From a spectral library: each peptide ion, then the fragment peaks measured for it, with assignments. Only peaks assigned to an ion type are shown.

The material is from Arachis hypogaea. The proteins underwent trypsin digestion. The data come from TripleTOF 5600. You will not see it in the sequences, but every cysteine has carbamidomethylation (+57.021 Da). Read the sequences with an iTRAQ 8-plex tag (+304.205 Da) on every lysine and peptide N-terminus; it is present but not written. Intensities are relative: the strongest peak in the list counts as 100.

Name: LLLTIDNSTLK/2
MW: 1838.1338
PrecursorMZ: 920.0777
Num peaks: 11
305.212 33 whole tag
390.306 24 a1
418.291 100 b1
451.315 88 y1
644.475 27 b3
727.500 28 b4-H2O
745.514 23 b4
866.521 32 y5
911.567 34 p-NH3++
973.613 35 b6
981.547 44 y6
Posterior probability: 99%